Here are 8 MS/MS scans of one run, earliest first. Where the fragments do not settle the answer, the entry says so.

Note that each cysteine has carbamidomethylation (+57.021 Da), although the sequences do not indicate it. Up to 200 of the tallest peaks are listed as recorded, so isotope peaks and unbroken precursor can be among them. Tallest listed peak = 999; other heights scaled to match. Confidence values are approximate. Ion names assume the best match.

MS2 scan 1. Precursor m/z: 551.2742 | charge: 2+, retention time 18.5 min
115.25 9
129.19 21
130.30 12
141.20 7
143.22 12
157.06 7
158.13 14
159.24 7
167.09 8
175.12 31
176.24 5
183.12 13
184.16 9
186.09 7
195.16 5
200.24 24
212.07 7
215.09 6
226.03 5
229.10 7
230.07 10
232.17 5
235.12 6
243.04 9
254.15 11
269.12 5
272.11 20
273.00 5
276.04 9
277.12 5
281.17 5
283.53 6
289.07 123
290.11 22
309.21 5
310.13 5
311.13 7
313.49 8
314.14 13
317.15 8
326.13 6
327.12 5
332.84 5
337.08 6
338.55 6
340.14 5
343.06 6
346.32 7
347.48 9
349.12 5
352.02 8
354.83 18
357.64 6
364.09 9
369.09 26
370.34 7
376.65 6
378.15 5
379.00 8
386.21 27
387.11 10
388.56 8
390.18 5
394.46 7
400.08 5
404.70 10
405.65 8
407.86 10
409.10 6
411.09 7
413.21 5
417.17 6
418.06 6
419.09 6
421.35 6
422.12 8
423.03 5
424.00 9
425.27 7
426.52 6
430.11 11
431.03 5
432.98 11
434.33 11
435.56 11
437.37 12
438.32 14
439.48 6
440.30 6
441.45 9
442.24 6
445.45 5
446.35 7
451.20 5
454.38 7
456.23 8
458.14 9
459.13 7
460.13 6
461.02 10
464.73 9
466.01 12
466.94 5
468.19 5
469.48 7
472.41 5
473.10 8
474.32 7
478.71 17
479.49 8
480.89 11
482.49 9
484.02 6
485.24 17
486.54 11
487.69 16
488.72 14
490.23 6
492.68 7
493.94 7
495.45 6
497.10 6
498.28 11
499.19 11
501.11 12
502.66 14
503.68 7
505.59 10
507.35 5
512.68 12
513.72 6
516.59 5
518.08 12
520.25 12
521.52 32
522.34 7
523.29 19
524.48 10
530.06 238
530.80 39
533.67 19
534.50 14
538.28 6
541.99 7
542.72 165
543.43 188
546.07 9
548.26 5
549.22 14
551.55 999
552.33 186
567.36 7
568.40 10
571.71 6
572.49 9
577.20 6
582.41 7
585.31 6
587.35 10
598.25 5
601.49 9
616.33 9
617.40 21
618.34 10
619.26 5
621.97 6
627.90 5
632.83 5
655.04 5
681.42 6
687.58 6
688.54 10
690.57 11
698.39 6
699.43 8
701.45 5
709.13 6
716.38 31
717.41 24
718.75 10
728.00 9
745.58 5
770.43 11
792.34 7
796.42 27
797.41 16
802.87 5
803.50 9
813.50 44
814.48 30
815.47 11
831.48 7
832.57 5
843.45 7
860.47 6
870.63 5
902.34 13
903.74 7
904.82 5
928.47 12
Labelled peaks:
m/z 175.12: y1 +R
m/z 232.17: y2 +G
m/z 289.07: y3 +G
m/z 617.40: y6 +VND
m/z 716.38: y7 +V
m/z 200.24: b1 +[Carbamyl]-R
m/z 386.21: b3 +AD
m/z 485.24: b4 +V
m/z 813.50: b7 +VND
m/z 272.11: y3-NH3
m/z 369.09: b3-NH3
m/z 796.42: b7-NH3
m/z 542.72: prec-H2O 2+
m/z 387.11: b3 iso1
m/z 618.34: y6 iso1
m/z 797.41: b7-NH3 iso1
Sequence: [Carbamyl]-RADVVNDGGR
ID confidence: 0.85
Modifications: carbamylation on the N-terminus
Cleavages seen: 6 of 9
Observed mass: 1100.534 Da

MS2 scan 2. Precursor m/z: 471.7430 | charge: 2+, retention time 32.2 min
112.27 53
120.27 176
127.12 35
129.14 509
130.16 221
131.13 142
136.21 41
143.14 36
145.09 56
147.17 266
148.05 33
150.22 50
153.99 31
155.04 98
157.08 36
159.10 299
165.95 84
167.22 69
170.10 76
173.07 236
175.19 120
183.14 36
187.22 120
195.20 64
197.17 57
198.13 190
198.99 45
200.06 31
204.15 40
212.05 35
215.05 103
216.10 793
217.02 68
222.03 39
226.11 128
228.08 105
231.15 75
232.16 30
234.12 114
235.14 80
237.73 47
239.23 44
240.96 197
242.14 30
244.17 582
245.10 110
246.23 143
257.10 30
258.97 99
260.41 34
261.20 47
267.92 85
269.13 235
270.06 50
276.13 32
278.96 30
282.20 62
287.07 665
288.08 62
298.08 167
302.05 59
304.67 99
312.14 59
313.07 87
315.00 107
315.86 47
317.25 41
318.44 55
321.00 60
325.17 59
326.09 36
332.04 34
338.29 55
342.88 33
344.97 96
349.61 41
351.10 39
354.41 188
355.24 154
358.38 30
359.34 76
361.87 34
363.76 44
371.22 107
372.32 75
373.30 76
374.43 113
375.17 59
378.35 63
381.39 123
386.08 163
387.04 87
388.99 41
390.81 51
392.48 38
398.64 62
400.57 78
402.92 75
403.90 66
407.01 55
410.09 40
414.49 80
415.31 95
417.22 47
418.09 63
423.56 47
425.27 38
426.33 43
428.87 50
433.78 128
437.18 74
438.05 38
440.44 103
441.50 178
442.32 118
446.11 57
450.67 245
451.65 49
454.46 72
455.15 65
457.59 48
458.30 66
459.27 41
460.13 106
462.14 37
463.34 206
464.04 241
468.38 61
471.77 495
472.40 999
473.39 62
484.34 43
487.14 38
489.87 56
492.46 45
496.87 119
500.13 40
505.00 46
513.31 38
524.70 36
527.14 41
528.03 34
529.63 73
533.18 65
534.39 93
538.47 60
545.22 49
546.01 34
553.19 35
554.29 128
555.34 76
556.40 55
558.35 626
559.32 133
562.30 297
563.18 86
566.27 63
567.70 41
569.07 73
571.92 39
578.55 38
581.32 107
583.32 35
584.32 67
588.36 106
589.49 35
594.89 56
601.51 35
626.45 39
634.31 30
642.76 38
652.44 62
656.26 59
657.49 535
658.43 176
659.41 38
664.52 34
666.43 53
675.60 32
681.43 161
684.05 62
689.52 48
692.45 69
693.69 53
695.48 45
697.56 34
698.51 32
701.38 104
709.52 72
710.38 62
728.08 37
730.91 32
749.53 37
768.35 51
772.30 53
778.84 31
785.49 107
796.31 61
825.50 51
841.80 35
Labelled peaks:
m/z 147.17: y1 +K
m/z 234.12: y2 +S
m/z 381.39: y3 +F
m/z 287.07: b2 +[Carbamyl]-RS
m/z 562.30: b4 +FQ
m/z 796.31: b6 +FS
m/z 129.14: y1-H2O
m/z 269.13: b2-H2O
m/z 417.22: b3-NH3
m/z 120.27: imm(F)
m/z 563.18: b4 iso1
Sequence: [Carbamyl]-RSFQFSK
ID confidence: 0.60
Observed mass: 941.471 Da

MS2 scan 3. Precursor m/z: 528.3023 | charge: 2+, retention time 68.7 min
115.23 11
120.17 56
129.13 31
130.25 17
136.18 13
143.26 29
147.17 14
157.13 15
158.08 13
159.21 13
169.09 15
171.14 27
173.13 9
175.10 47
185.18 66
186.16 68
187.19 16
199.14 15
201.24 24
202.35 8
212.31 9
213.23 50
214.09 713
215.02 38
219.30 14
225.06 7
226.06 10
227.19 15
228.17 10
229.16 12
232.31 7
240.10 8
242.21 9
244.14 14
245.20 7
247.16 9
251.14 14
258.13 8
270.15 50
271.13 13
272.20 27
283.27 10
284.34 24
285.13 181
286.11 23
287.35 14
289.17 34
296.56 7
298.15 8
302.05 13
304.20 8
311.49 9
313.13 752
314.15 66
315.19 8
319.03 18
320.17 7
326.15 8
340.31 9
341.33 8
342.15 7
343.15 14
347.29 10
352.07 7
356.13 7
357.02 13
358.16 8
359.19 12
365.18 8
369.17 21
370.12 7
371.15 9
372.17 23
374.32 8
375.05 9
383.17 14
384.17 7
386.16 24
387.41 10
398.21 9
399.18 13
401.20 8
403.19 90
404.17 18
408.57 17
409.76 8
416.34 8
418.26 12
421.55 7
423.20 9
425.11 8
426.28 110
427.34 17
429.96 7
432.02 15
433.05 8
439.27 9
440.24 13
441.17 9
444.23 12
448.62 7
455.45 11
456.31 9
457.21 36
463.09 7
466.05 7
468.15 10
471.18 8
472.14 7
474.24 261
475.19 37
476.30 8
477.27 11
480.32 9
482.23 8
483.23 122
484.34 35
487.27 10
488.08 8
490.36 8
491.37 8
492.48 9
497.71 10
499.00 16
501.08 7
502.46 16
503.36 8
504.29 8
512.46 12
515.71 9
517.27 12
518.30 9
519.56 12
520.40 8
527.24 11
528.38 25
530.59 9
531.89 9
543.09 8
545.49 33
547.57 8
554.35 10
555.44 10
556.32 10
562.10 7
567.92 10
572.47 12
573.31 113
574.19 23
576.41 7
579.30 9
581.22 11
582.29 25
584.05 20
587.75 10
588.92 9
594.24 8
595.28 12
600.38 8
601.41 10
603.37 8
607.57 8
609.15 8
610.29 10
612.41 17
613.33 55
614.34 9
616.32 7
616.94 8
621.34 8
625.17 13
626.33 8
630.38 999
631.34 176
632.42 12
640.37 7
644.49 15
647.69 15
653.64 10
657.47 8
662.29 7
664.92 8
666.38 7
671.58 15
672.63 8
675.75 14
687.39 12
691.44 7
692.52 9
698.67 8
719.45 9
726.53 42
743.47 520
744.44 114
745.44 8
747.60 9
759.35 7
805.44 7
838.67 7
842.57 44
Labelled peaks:
m/z 175.10: y1 +R
m/z 289.17: y2 +N
m/z 403.19: y3 +N
m/z 474.24: y4 +A
m/z 573.31: y5 +V
m/z 630.38: y6 +G
m/z 743.47: y7 +L
m/z 372.17: y7 2+
m/z 842.57: y8 +V
m/z 214.09: b2 +[Carbamyl]-GL
m/z 313.13: b3 +V
m/z 426.28: b4 +L
m/z 483.23: b5 +G
m/z 582.29: b6 +V
m/z 272.20: y2-NH3
m/z 386.16: y3-NH3
m/z 457.21: y4-NH3
m/z 613.33: y6-NH3
m/z 186.16: a2
m/z 285.13: a3
m/z 404.17: y3 iso1
m/z 427.34: b4 iso1
m/z 475.19: y4 iso1
m/z 484.34: b5 iso1
m/z 574.19: y5 iso1
m/z 614.34: y6-NH3 iso1
m/z 631.34: y6 iso1
m/z 744.44: y7 iso1
Sequence: [Carbamyl]-GLVLGVANNR
ID confidence: 0.90
Modifications: carbamylation on the N-terminus
Cleavages seen: 8 of 9
Observed mass: 1054.590 Da

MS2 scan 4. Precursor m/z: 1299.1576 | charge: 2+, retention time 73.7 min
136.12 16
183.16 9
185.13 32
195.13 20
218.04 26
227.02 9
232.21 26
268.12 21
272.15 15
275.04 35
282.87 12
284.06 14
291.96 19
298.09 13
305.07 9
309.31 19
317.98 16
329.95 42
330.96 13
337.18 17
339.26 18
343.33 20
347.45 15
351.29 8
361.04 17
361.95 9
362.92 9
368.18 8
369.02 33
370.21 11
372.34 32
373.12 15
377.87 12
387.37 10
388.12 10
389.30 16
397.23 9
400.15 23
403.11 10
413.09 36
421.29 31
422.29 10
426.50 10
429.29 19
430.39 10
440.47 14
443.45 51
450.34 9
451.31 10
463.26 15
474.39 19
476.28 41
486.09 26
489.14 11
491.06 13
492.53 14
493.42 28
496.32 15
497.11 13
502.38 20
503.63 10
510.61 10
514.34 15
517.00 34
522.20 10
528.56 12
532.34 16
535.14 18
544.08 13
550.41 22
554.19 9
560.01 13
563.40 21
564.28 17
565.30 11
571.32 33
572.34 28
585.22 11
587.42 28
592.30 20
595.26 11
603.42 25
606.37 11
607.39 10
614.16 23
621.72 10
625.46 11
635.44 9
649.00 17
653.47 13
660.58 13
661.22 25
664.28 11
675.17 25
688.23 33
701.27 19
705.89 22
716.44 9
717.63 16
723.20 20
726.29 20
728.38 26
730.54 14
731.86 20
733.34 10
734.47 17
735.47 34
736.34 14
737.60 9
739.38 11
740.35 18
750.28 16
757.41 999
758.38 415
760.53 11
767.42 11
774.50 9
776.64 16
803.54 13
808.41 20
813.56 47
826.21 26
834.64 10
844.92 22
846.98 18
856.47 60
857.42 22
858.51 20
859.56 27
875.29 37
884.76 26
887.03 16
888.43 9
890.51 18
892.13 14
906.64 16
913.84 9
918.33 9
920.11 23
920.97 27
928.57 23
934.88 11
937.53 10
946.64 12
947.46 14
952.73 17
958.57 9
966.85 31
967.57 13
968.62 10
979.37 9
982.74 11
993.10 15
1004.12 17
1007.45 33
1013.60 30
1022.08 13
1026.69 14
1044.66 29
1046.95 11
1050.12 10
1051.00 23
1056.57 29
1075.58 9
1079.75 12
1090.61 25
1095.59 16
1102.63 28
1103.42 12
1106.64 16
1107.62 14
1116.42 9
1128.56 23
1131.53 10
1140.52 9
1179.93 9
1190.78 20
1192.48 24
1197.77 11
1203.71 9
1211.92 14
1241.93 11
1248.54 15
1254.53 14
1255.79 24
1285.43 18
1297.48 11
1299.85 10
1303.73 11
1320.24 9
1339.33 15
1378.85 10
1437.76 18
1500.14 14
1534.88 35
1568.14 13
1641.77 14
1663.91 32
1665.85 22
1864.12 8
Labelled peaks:
m/z 232.21: y2 +GR
m/z 563.40: y5 +AME
m/z 757.41: y7 +PP
m/z 856.47: y8 +V
m/z 1056.57: y10 +Q[Deamidated]A
m/z 1255.79: y12 +QA
m/z 1663.91: y16
m/z 185.13: b2 +AL
m/z 571.32: b6
m/z 1013.60: b10-H2O
m/z 758.38: y7 iso1
m/z 857.42: y8 iso1
Sequence: ALEEAGYVTPTPIQAQ[Deamidated]AVPPAMEGR
ID confidence: 0.35
Other contenders: ALEEAGYVTPTPIQAQAVPPAMEGR as its M+1 isotope - 0.20
Deamidation and a 13C precursor both add about 1 Da.
Observed mass: 2596.301 Da

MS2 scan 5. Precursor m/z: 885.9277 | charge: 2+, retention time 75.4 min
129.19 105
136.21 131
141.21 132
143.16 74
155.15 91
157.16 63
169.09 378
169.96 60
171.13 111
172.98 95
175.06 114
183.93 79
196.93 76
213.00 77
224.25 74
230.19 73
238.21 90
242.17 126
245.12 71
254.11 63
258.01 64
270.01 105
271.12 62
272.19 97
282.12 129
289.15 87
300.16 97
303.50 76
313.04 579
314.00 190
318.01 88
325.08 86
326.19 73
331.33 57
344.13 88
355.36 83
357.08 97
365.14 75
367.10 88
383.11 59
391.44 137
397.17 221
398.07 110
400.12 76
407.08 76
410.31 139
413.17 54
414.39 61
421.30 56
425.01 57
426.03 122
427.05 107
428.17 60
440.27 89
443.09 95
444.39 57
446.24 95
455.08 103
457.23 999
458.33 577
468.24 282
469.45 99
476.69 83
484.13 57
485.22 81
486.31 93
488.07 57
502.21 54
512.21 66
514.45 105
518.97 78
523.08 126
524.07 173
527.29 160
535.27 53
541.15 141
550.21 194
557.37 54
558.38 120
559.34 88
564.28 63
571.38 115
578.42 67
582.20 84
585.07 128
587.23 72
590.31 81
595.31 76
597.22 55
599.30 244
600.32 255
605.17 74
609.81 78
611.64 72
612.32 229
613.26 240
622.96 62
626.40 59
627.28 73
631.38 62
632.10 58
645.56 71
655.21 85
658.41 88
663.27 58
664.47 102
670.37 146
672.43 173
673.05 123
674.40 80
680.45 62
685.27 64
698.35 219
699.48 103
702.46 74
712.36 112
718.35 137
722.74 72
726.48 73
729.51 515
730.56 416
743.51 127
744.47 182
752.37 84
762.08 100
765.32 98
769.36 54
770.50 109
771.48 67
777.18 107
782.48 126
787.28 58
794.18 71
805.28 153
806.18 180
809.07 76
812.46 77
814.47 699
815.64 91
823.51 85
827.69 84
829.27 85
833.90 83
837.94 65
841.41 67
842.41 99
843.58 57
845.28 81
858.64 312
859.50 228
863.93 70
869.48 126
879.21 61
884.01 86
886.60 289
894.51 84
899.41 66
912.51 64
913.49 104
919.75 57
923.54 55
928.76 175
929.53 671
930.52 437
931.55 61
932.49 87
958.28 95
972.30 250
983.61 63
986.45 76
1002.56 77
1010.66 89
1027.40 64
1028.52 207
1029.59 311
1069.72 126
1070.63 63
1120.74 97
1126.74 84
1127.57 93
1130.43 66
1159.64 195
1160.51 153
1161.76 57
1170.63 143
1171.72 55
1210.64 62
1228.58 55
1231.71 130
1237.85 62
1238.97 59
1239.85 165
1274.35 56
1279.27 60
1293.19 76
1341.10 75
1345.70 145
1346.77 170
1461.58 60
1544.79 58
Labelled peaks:
m/z 175.06: y1 +R
m/z 289.15: y2 +N
m/z 457.23: y4 +PA
m/z 558.38: y5 +T
m/z 672.43: y6 +N
m/z 729.51: y7 +G
m/z 858.64: y8 +E
m/z 929.53: y9 +A
m/z 1028.52: y10 +V
m/z 1159.64: y11 +M
m/z 1345.70: y13 +DA
m/z 242.17: b2 +[Carbamyl]-TP
m/z 313.04: b3 +A
m/z 612.32: b6 +IDA
m/z 743.51: b7 +M
m/z 842.41: b8 +V
m/z 913.49: b9 +A
m/z 157.16: y1-H2O
m/z 272.19: y2-NH3
m/z 440.27: y4-NH3
m/z 712.36: y7-NH3
m/z 841.41: y8-NH3
m/z 912.51: y9-NH3
m/z 224.25: b2-H2O
m/z 843.58: b8 iso1
m/z 930.52: y9 iso1
m/z 1160.51: y11 iso1
Sequence: [Carbamyl]-TPAIDAMVAEGNTPANR
ID confidence: 0.85
Modifications: carbamylation on the N-terminus
Cleavages seen: 13 of 16
Observed mass: 1769.841 Da

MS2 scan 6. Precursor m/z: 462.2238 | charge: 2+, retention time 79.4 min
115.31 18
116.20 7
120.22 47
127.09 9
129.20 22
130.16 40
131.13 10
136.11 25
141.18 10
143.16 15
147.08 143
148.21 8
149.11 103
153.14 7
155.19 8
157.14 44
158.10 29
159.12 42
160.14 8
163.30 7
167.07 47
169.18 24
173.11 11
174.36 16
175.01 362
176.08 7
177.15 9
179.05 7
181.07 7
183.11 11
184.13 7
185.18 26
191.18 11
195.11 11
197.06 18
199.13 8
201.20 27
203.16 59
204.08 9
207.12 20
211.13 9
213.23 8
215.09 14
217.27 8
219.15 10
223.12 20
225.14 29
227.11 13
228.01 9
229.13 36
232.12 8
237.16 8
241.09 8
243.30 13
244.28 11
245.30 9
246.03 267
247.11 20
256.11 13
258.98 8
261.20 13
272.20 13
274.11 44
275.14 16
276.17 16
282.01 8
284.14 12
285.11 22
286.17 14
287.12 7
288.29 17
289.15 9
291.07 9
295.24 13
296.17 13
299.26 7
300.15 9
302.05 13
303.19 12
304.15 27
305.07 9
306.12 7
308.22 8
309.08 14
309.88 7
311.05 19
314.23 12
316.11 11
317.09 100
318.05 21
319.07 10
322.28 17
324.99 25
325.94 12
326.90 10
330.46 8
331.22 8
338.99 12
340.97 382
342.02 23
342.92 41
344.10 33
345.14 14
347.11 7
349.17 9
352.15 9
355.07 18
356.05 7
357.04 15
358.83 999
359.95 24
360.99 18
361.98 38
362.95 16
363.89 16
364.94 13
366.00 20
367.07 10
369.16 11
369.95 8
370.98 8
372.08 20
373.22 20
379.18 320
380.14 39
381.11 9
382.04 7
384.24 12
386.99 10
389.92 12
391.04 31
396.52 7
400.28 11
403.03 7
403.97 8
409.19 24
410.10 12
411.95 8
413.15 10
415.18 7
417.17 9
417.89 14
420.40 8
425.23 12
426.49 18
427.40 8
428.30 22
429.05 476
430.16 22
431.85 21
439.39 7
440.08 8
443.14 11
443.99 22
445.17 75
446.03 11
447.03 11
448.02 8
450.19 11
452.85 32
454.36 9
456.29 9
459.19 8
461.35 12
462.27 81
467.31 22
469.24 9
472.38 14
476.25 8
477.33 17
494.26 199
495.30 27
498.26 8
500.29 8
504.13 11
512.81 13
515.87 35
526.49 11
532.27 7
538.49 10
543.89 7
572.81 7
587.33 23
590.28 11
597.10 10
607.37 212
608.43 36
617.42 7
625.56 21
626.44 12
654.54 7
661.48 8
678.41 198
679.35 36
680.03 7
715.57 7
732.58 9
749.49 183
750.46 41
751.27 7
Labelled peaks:
m/z 379.18: y3 +GFR
m/z 494.26: y4 +D
m/z 607.37: y5 +L
m/z 678.41: y6 +A
m/z 749.49: y7 +A
m/z 246.03: b2 +[Carbamyl]-MA
m/z 317.09: b3 +A
m/z 157.14: y1-H2O
m/z 147.08: a1
m/z 175.01: b1 or y1
m/z 120.22: imm(F)
m/z 380.14: y3 iso1
m/z 495.30: y4 iso1
m/z 608.43: y5 iso1
m/z 679.35: y6 iso1
m/z 750.46: y7 iso1
Sequence: [Carbamyl]-MAALDGFR
ID confidence: 0.85
Modifications: carbamylation on the N-terminus
Cleavages seen: 5 of 7
Observed mass: 922.433 Da

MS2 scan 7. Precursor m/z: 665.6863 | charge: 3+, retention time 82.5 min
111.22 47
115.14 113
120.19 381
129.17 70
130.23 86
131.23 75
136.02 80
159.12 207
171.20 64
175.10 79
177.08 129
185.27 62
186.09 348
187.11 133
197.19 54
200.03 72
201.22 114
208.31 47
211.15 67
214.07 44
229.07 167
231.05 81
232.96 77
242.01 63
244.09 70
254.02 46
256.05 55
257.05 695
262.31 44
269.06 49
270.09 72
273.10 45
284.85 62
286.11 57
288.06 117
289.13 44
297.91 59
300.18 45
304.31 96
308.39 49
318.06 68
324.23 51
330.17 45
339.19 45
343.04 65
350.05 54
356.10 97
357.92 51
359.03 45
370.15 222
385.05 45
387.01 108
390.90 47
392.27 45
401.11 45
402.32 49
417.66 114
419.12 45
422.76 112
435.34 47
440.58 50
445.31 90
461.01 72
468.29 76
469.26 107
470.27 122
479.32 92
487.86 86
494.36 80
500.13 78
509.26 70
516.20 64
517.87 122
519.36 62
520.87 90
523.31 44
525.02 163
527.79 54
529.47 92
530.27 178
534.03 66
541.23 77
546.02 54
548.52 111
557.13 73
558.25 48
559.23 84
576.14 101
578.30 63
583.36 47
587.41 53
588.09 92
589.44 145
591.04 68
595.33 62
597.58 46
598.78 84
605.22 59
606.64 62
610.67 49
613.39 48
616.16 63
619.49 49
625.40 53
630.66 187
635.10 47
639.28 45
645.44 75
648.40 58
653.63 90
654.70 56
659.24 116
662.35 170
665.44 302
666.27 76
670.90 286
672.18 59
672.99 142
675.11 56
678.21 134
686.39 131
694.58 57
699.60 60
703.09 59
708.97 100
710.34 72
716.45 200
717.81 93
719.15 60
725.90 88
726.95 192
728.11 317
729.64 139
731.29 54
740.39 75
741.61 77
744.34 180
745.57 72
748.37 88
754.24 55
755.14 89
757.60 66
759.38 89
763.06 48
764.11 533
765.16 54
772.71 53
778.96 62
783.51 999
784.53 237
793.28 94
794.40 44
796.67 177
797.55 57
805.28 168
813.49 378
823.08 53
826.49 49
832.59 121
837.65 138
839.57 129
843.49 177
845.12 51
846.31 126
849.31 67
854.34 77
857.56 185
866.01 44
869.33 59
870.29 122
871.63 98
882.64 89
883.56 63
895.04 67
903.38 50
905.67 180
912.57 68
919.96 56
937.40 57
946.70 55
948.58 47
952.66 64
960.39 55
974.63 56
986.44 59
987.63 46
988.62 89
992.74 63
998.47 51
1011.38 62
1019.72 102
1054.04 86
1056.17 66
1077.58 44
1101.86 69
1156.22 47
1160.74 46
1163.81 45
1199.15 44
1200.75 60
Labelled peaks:
m/z 175.10: y1 +R
m/z 530.27: y4 +QIN
m/z 686.39: y6 +GV
m/z 783.51: y7 +P
m/z 589.44: y11 2+
m/z 670.90: y12 2+ +Y
m/z 728.11: y13 2+ +D
m/z 764.11: y14 2+ +A
m/z 813.49: y15 2+ +V
m/z 870.29: y16 2+ +L
m/z 905.67: y17 2+ +A
m/z 115.14: b1 +[Carbamyl]-A
m/z 186.09: b2 +A
m/z 257.05: b3 +A
m/z 370.15: b4 +L
m/z 469.26: b5 +V
m/z 229.07: a3
m/z 136.02: imm(Y)
m/z 784.53: y7 iso1
Sequence: [Carbamyl]-AAALVADYGTHVPGVQINR
ID confidence: 0.90
Modifications: carbamylation on the N-terminus
Cleavages seen: 12 of 18
Observed mass: 1994.037 Da

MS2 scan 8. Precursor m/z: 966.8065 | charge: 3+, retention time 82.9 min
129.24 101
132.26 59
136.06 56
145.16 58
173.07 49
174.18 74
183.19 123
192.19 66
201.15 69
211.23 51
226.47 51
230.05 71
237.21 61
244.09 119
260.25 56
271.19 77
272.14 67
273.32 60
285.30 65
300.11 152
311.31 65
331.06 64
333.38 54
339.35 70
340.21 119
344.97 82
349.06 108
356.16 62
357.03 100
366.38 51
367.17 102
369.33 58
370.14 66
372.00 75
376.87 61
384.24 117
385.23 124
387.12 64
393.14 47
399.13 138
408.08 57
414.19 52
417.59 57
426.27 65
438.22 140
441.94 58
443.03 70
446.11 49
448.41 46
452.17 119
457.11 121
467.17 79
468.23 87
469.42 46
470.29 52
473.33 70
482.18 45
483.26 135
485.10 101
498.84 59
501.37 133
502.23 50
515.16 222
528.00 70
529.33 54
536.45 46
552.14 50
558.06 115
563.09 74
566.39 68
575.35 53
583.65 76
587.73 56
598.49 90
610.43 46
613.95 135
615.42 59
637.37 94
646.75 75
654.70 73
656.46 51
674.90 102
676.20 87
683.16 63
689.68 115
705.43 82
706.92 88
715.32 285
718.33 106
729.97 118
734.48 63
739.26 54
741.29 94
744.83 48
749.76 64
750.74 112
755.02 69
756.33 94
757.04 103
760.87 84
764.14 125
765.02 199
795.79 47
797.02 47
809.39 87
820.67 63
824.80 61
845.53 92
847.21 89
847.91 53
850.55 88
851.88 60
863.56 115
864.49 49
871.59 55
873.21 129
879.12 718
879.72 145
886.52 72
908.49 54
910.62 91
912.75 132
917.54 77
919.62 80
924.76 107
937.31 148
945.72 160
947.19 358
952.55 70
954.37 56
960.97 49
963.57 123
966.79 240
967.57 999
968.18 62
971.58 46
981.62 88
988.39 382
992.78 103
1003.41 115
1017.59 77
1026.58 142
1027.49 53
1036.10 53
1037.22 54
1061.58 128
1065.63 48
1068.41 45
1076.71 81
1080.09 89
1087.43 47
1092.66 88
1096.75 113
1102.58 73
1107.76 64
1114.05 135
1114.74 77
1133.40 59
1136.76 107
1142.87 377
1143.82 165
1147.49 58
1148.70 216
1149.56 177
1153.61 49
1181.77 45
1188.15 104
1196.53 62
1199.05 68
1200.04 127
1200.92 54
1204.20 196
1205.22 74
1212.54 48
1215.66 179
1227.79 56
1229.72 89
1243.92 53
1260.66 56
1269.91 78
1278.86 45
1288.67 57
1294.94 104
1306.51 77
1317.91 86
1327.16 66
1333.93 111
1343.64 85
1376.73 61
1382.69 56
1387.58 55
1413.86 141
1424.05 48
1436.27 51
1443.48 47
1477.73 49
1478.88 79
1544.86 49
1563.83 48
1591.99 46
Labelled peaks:
m/z 260.25: y2 +LK
m/z 529.33: y9 2+
m/z 1114.74: y10 +G
m/z 1229.72: y11 +N[Deamidated]
m/z 1413.86: y13 +AL
m/z 757.04: y14 2+ +V
m/z 879.72: y16 2+ +NM
m/z 988.39: y18 2+ +GC
m/z 1061.58: y19 2+ +F
m/z 1148.70: y21 2+ +SS
m/z 1317.91: y24 2+ +PLQ
m/z 1076.71: b20 2+
m/z 1376.73: b25 2+
m/z 237.21: a2
m/z 912.75: y25 3+ or b17-H2O 2+
Sequence: YTPLQSSFGCNMVALN[Deamidated]GGRPELMNLK
ID confidence: 0.30
Observed mass: 2897.398 Da

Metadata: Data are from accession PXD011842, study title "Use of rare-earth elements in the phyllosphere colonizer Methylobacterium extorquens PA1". The origin of the sample is Methylorubrum extorquens PA1. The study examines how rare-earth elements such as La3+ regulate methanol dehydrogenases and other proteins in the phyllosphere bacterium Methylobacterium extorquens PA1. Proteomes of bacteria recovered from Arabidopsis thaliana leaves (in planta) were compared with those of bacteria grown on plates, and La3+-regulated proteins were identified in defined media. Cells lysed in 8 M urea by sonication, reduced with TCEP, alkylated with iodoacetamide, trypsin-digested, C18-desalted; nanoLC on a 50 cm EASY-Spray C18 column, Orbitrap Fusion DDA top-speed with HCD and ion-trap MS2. Recorded for this sample: strain: PA1; material: bacterial cells. Proteolysis was carried out with trypsin. Fragmentation was carried out by HCD, with Orbitrap Fusion as the instrument. Fragment masses are of low resolution, good to about 0.5 m/z.